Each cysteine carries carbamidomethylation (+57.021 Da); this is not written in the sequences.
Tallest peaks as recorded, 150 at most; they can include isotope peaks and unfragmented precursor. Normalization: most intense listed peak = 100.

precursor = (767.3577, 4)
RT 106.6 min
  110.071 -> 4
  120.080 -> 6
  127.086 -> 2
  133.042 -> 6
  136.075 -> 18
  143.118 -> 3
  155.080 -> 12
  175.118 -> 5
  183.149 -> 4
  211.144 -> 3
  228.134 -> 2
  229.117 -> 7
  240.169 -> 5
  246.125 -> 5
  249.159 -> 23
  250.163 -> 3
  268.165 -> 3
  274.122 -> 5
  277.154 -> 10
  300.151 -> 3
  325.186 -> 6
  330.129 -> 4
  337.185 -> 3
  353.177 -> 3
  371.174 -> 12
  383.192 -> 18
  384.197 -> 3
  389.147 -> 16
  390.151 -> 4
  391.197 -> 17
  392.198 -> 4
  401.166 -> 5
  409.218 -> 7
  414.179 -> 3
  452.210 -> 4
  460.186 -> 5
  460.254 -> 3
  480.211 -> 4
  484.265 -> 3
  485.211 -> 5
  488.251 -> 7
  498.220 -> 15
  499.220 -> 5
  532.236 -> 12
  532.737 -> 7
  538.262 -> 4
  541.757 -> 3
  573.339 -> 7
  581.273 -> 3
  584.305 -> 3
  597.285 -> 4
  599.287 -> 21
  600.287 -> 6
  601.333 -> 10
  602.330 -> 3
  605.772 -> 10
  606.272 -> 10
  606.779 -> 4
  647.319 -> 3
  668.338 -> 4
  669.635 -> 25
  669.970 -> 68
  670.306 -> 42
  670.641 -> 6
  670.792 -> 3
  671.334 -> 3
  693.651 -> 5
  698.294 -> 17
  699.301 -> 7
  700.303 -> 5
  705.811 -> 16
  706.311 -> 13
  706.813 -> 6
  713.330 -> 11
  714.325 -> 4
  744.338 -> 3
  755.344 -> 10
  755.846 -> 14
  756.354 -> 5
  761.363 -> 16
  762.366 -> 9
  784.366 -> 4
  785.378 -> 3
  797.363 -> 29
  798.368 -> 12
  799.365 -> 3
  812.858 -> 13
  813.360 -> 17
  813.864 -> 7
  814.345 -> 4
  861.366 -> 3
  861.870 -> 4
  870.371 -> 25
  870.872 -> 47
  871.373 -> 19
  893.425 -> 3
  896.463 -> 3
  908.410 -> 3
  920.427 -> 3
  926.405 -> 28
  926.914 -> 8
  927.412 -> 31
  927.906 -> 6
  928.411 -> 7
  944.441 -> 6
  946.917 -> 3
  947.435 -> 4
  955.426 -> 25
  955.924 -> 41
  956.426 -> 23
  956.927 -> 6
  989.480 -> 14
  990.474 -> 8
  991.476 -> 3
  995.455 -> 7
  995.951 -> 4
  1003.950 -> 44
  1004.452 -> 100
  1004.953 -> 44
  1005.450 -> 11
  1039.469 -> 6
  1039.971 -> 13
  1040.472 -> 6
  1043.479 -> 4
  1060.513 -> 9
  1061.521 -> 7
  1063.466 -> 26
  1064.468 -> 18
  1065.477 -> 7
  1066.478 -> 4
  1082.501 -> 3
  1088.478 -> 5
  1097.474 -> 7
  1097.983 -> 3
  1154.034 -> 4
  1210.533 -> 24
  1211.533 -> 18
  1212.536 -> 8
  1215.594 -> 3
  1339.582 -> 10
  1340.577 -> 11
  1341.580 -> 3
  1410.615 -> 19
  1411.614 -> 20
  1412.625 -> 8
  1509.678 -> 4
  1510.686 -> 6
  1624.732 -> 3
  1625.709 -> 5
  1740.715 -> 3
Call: YINPLCLDAPGIDDVAEFHEVCESFR, near certain
Modifications: only the fixed ones
Molecular formula: C135H200N34O44S2
Precursor error: +3.8 ppm
Backbone bonds with an ion: 21 of 25
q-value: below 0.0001
Measured neutral mass: 3065.402 Da
Order not fixed by the main ion series: Y1-I2, L7-D8, G11-I12, S24-F25
Identified fragments:
  175.118 y1
  409.218 y3
  538.262 y4
  698.294 y5
  797.363 y6
  926.405 y7
  1063.466 y8
  532.236 y8^2+
  1210.533 y9
  605.772 y9^2+
  1339.582 y10
  1410.615 y11
  705.811 y11^2+
  1509.678 y12
  755.344 y12^2+
  812.858 y13^2+
  870.371 y14^2+
  955.426 y16^2+
  1003.950 y17^2+
  669.635 y17^3+
  1039.469 y18^2+
  277.154 b2
  391.197 b3
  488.251 b4
  601.333 b5
  761.363 b6
  989.480 b8
  1060.513 b9
  861.366 y14-18^2+
  946.917 y16-17^2+
  1088.478 y19-17^2+
  584.305 b5-17
  744.338 b6-17
  1043.479 b9-17
  249.159 a2
  460.254 a4
  573.339 a5
  127.086 internal PG-28
  155.080 internal PG
  183.149 internal PL-28
  211.144 internal PL
  228.134 internal IN
  229.117 internal LD
  246.125 internal LC-28
  268.165 internal PGI
  274.122 internal LC
  325.186 internal INP
  330.129 internal DDV
  371.174 internal PLC
  383.192 internal PGID
  389.147 internal CLD
  401.166 internal GIDD
  414.179 internal EFH
  460.186 internal CLDA
  485.211 internal AEFH
  498.220 internal PGIDD
  597.285 internal PGIDDV
  599.287 internal PLCLD
  110.071 immonium H
  120.080 immonium F
  133.042 immonium C(cam)
  136.075 immonium Y
  250.163 a2 M+1
  384.197 internal PGID M+1
  390.151 internal CLD M+1
  392.198 b3 M+1
  499.220 internal PGIDD M+1
  532.737 y8^2+ M+1
  600.287 internal PLCLD M+1
  606.272 y9^2+ M+1
  606.779 y9^2+ M+2
  699.301 y5 M+1
  700.303 y5 M+2
  706.311 y11^2+ M+1
  706.813 y11^2+ M+2
  755.846 y12^2+ M+1
  756.354 y12^2+ M+2
  762.366 b6 M+1
  798.368 y6 M+1
  799.365 y6 M+2
  813.360 y13^2+ M+1
  813.864 y13^2+ M+2
  861.870 y14-18^2+ M+1
  870.872 y14^2+ M+1
  871.373 y14^2+ M+2
  927.412 y7 M+1
  928.411 y7 M+2
  955.924 y16^2+ M+1
  956.426 y16^2+ M+2
  956.927 y16^2+ M+3
  1004.452 y17^2+ M+1
  1004.953 y17^2+ M+2
  1005.450 y17^2+ M+3
  1039.971 y18^2+ M+1
  1040.472 y18^2+ M+2
  1061.521 b9 M+1
  1064.468 y8 M+1
  1065.477 y8 M+2
  1066.478 y8 M+3
  1211.533 y9 M+1
  1212.536 y9 M+2
  1340.577 y10 M+1
  1341.580 y10 M+2
  1411.614 y11 M+1
  1412.625 y11 M+2
  1510.686 y12 M+1

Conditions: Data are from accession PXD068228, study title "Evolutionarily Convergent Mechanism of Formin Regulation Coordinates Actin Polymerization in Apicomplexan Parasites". The specimen is from Toxoplasma gondii ME49. Digestion enzyme: trypsin. The measurements were made on Orbitrap Eclipse.